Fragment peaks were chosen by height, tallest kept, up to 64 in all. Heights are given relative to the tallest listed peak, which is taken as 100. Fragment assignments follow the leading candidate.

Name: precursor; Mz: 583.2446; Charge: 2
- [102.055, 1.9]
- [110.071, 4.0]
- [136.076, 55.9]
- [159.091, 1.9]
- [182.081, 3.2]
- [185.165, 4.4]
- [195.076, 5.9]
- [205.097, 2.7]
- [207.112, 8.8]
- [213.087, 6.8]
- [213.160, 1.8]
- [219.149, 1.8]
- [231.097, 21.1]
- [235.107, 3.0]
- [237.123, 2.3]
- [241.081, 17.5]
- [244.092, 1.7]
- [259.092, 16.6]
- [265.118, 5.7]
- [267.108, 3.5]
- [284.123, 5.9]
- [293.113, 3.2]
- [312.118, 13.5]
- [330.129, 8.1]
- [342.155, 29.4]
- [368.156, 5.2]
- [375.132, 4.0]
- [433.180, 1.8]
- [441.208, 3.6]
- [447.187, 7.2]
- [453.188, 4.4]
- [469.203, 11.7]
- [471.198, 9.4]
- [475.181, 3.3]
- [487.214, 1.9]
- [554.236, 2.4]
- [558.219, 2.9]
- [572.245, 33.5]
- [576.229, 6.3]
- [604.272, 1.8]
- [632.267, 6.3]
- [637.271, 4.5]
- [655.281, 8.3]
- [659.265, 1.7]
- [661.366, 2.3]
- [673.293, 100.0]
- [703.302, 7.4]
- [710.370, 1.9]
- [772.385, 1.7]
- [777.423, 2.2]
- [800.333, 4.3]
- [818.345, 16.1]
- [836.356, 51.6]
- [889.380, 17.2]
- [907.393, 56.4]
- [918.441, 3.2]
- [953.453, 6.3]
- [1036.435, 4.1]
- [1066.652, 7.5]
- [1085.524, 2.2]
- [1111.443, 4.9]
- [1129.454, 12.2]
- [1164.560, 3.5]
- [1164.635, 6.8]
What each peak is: 205.097 = y1 +W | 342.155 = y2 +H | 471.198 = y3 +E | 572.245 = y4 +T | 673.293 = y5 +T | 836.356 = y6 +Y | 907.393 = y7 +A | 1036.435 = y8 +E | 259.092 = b2 +EE | 330.129 = b3 +A | 453.188 = y3-H2O | 554.236 = y4-H2O | 655.281 = y5-H2O | 818.345 = y6-H2O | 889.380 = y7-H2O | 241.081 = b2-H2O | 312.118 = b3-H2O | 475.181 = b4-H2O | 576.229 = b5-H2O | 102.055 = a1 | 231.097 = a2 | 207.112 = internal AY-CO | 235.107 = internal AY | 237.123 = internal YT-CO | 265.118 = internal YT | 267.108 = internal EH | 368.156 = internal TEH | 469.203 = internal TTEH | 110.071 = imm(H) | 136.076 = imm(Y) | 159.091 = imm(W)
Sequence: EEAYTTEHW [0.99]
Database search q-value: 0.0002; Source protein: Dolichyl-diphosphooligosaccharide--protein glycosyltransferase subunit STT3A (STT3A, P46977); Residues: 679-687; Species: Homo sapiens; Precursor neutral mass: 1164.475 Da

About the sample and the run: Organism of origin: Homo sapiens. Prep note: protease digestion skipped. Tandem mass spectra were obtained on Orbitrap Fusion Lumos.